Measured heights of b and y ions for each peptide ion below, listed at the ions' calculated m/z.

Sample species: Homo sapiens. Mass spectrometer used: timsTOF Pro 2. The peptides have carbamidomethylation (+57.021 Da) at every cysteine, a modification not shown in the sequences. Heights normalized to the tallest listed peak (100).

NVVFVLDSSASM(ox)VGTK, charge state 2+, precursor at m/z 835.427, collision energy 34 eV
(305.1819,97%)(y(3)) (313.1870,100%)(b(3))
(404.2504,63%)(y(4)) (460.2554,37%)(b(4))
(559.3239,56%)(b(5)) (638.3178,34%)(y(6))
(672.4079,75%)(b(6)) (709.3549,63%)(y(7))
(787.4349,53%)(b(7)) (796.3869,31%)(y(8))
(874.4669,49%)(b(8)) (883.4189,70%)(y(9))
(998.4459,29%)(y(10)) (1111.5299,56%)(y(11))
(1210.5984,88%)(y(12)) (1266.6035,53%)(b(12))
(1357.6667,53%)(y(13)) (1365.6719,44%)(b(13))

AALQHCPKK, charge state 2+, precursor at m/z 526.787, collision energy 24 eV
(384.2242,44%)(b(4)) (521.2831,51%)(b(5))
(532.2912,40%)(y(4)) (669.3501,100%)(y(5))
(681.3137,43%)(b(6)) (778.3665,32%)(b(7))
(797.4087,36%)(y(6)) (906.4614,27%)(b(8))
(910.4927,26%)(y(7)) (981.5298,28%)(y(8))

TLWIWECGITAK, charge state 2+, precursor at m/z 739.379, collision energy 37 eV
(319.1976,88%)(y(3)) (401.2183,100%)(b(3))
(489.3031,34%)(y(5)) (514.3024,44%)(b(4))
(649.3338,56%)(y(6)) (700.3817,34%)(b(5))
(778.3763,55%)(y(7)) (964.4557,78%)(y(8))
(1077.5398,91%)(y(9)) (1263.6190,42%)(y(10))

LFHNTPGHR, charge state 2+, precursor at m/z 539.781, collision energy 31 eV
(398.2187,34%)(b(3)) (466.2521,46%)(y(4))
(567.2997,30%)(y(5)) (613.3093,47%)(b(5))
(681.3427,100%)(y(6)) (818.4016,38%)(y(7))

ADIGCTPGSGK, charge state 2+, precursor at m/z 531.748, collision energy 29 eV
(300.1554,92%)(b(3)) (357.1768,35%)(b(4))
(445.2405,77%)(y(5)) (546.2882,24%)(y(6))
(706.3188,34%)(y(7)) (763.3403,100%)(y(8))
(876.4244,44%)(y(9)) (991.4513,30%)(y(10))

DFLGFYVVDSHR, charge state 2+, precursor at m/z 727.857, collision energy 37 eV
(263.1026,100%)(b(2)) (399.2099,82%)(y(3))
(433.2082,72%)(b(4)) (514.2368,32%)(y(4))
(613.3052,92%)(y(5)) (712.3737,92%)(y(6))
(875.4370,56%)(y(7)) (1022.5054,19%)(y(8))
(1079.5269,45%)(y(9))

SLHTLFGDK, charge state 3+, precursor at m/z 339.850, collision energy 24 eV
(201.1234,48%)(b(2)) (262.1397,49%)(y(2))
(290.1605,47%)(y(5)++) (319.1612,85%)(y(3))
(338.1823,33%)(b(3)) (409.2138,29%)(y(7)++)
(439.2299,75%)(b(4)) (466.2296,100%)(y(4))
(579.3137,38%)(y(5)) (680.3614,52%)(y(6))
(699.3824,17%)(b(6)) (817.4203,70%)(y(7))

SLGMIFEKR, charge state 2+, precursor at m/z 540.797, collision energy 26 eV
(389.1853,30%)(b(4)) (502.2694,41%)(b(5))
(579.3250,49%)(y(4)) (649.3378,34%)(b(6))
(692.4090,74%)(y(5)) (823.4495,22%)(y(6))
(880.4709,100%)(y(7)) (993.5550,32%)(y(8))

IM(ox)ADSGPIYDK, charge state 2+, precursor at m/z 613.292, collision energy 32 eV
(262.1397,70%)(y(2)) (425.2031,47%)(y(3))
(447.1908,93%)(b(4)) (591.2443,7%)(b(6))
(635.3399,45%)(y(5)) (688.2971,37%)(b(7))
(692.3614,62%)(y(6)) (779.3934,100%)(y(7))
(801.3811,38%)(b(8)) (894.4203,46%)(y(8))
(965.4575,55%)(y(9)) (1112.4928,55%)(y(10))

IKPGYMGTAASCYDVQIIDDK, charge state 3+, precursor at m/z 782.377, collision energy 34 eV
(262.1397,100%)(y(2)) (377.1667,73%)(y(3))
(396.2605,46%)(b(4)) (490.2508,86%)(y(4))
(603.3348,81%)(y(5)) (634.7950,76%)(y(10)++)
(690.3643,17%)(b(6)) (713.8296,58%)(y(12)++)
(731.3934,29%)(y(6)) (758.3340,60%)(b(14)++)
(799.8719,57%)(y(14)++) (830.4618,45%)(y(7))
(848.4335,99%)(b(8)) (871.8975,70%)(b(16)++)
(919.4706,48%)(b(9)) (928.4395,74%)(b(17)++)
(945.4888,50%)(y(8)) (990.5077,77%)(b(10))
(1052.4717,72%)(y(19)++) (1077.5398,57%)(b(11))
(1108.5521,43%)(y(9)) (1237.5704,74%)(b(12))
(1268.5828,20%)(y(10)) (1355.6147,88%)(y(11))

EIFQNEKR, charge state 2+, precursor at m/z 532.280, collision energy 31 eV
(243.1339,39%)(b(2)) (303.2139,27%)(y(2))
(432.2565,35%)(y(3)) (546.2994,84%)(y(4))
(632.3038,32%)(b(5)) (674.3580,55%)(y(5))
(761.3464,20%)(b(6)) (821.4265,100%)(y(6))
(934.5105,27%)(y(7))

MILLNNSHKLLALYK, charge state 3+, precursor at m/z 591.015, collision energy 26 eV
(245.1318,42%)(b(2)) (310.1761,56%)(y(2))
(593.8508,48%)(y(10)++) (650.8723,59%)(y(11)++)
(707.4142,67%)(y(12)++) (720.4655,44%)(y(6))
(731.4341,38%)(b(13)++) (763.9563,100%)(y(13)++)
(820.4984,56%)(y(14)++) (848.5604,46%)(y(7))
(1186.6942,3%)(y(10))

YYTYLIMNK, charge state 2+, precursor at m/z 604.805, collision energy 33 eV
(261.1557,58%)(y(2)) (327.1339,50%)(b(2))
(392.1962,45%)(y(3)) (428.1816,63%)(b(3))
(505.2803,37%)(y(4)) (618.3643,69%)(y(5))
(704.3290,44%)(b(5)) (781.4277,63%)(y(6))
(817.4131,44%)(b(6)) (882.4753,100%)(y(7))
(1045.5387,10%)(y(8))

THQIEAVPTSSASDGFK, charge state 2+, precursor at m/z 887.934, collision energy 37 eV
(239.1139,100%)(b(2)) (367.1725,90%)(b(3))
(466.2296,58%)(y(4)) (480.2565,50%)(b(4))
(609.2991,67%)(b(5)) (680.3362,54%)(b(6))
(779.4046,50%)(b(7)) (996.4633,44%)(y(10))
(1095.5317,46%)(y(11)) (1166.5688,28%)(y(12))
(1295.6113,36%)(y(13))